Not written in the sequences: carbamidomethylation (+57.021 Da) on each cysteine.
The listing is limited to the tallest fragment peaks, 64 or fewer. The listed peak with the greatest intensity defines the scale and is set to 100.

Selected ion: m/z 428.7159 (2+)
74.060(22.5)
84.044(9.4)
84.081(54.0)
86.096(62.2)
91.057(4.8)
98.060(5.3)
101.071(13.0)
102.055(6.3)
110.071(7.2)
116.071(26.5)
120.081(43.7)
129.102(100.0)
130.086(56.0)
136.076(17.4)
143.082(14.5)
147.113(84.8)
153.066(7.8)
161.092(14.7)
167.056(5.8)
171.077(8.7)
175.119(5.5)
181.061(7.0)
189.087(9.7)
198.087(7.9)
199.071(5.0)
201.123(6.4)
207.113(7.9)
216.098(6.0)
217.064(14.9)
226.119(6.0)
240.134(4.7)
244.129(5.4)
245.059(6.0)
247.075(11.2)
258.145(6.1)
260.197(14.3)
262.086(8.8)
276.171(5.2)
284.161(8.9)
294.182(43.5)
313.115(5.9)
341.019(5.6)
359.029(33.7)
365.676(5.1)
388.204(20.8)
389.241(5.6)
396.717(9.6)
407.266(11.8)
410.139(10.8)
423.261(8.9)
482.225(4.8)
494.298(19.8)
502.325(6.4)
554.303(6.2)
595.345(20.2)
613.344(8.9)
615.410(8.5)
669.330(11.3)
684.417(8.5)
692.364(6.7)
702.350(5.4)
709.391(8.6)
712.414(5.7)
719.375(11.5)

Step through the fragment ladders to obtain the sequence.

A precursor at m/z 428.7159 with charge 2+ means a neutral mass of 855.417 Da.

y series, read from the C-terminus, beginning at water plus a proton (19.018):
y1 147.113: +128.095 = K
y2 294.182: +147.069 = F
y3 407.266: +113.084 = L/I
y4 494.298: +87.032 = S
y5 595.345: +101.047 = T
y6 709.391: +114.046 = N
End of the y ladder to MH+: 147.03 = M(+15.99)

The match is the peptide M[Oxidation]NTSLFK. Its calculated mass is 855.416 Da. Telling L from I takes more than these masses.

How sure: 0.99
Peaks accounted for: 147.113 y1; 294.182 y2; 407.266 y3; 494.298 y4; 595.345 y5; 709.391 y6; 262.086 b2; 129.102 y1-H2O; 130.086 y1-NH3; 276.171 y2-H2O; 692.364 y6-NH3; 198.087 b2-CH4SO; 245.059 b2-NH3; 396.717 prec-CH4SO++; 74.060 imm(T); 84.081 imm(K-NH3); 86.096 imm(L/I); 120.081 imm(F)